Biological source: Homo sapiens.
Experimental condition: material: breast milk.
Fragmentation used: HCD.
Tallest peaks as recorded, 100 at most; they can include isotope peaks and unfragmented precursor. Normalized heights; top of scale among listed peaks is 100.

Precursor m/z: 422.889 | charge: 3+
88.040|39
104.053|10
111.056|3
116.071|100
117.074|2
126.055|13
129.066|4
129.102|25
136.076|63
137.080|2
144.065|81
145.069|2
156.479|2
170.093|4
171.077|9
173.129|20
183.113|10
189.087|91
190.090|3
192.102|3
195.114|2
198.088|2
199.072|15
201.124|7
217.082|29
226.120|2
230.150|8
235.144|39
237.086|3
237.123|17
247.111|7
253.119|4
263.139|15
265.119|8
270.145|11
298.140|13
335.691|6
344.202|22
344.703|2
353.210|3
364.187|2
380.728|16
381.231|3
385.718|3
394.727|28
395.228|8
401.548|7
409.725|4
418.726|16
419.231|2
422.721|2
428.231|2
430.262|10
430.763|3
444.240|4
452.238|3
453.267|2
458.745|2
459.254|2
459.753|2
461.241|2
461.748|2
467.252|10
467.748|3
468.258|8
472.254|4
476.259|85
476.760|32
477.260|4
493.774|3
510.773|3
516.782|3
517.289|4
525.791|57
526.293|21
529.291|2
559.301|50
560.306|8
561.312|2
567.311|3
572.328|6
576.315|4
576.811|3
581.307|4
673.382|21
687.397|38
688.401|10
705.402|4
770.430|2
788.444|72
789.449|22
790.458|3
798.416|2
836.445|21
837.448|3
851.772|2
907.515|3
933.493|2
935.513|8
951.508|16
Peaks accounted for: y1 116.071; y2 247.111; y5 559.301; y6 687.397; y6^2 344.202; y7 788.444; y7^2 394.727; y8 951.508; y8^2 476.259; y9^2 525.791; y10^2 576.315; b2 217.082; b8^2 461.241; b9^2 510.773; y6-NH3^2 335.691; y7-H2O 770.430; y7-H2O^2 385.718; y8-H2O 933.493; y8-H2O^2 467.252; y9-H2O^2 516.782; y10-H2O^2 567.311; b2-H2O 199.072; b3-H2O 298.140; b8-H2O^2 452.238; a1 88.040; a2 189.087; internal-TV-CO 173.129; internal-TV-H2O 183.113; internal-TV 201.124; internal-TK 230.150; internal-VY-CO 235.144; internal-YT-CO 237.123; internal-VY 263.139; internal-YT 265.119; internal-TVY 364.187; internal-GRVM 444.240; imm M 104.053; imm Y 136.076; y1 13C 117.074; imm Y 13C 137.080; a2 13C 190.090; y6^2 13C 344.703; y7^2 13C 395.228; y8^2 13C 476.760; y8^2 13C2 477.260; y9^2 13C 526.293; y5 13C 560.306; y5 13C2 561.312; y10^2 13C 576.811; y6 13C 688.401; y7 13C 789.449; y7 13C2 790.458
Best hit: DTVYTKGRVMP
P(correct): 99%
Chemical formula: C55H91N15O17S | Monoisotopic mass: 1265.6438 Da | Explained intensity: 75% | From protein: Beta-casein (CSN2, P05814) | Position in protein: 106-116 | Protein's organism: Homo sapiens | Precursor neutral mass: 1265.645 Da